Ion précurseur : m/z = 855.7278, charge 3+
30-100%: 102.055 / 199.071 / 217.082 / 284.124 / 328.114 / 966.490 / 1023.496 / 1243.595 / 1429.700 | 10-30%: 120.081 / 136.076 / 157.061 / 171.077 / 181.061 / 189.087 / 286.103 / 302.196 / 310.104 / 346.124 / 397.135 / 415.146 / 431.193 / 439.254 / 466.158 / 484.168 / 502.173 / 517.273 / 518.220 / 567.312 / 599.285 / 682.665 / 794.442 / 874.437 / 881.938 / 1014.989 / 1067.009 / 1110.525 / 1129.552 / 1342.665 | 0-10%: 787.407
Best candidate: ESESSPGEFSVSVNN[Deamidated]RAQRGPC[Carbamidomethyl]LG [45%]; ESESSPGEFSVSVNNRAQ[Deamidated]RGPC[Carbamidomethyl]LG [25%]; ESESSPGEFSVSVN[Deamidated]NRAQRGPC[Carbamidomethyl]LG [20%]
Same sequence; the site is what is uncertain.
Source protein: GRB2-related adapter protein-like (GRAPL, Q8TC17) | Taxon: Homo sapiens
Marked peaks (top candidate): 102.055 = a1 | 120.081 = imm. F | 189.087 = a2 | 199.071 = b2-H2O | 217.082 = b2 | 284.124 = internal PGE | 328.114 = b3-H2O | 346.124 = b3 | 415.146 = b4-H2O | 431.193 = internal PGEF | 502.173 = b5-H2O | 881.938 = y16²⁺ | 1014.989 = y19-NH3²⁺ | 1023.496 = y19²⁺ | 1067.009 = y20²⁺ | 1110.525 = y21²⁺ | 1129.552 = y10 | 1243.595 = y11 | 1342.665 = y12 | 1429.700 = y13

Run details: Derived from Homo sapiens. Conditions of this sample: material: formalin-fixed paraffin-embedded tumor tissue; clinical group: diffuse large B-cell lymphoma; mixed: patient tumor and super-SILAC cell line standard; extract: tryptic peptides, strong anion exchange fractionation. Fragmented using HCD.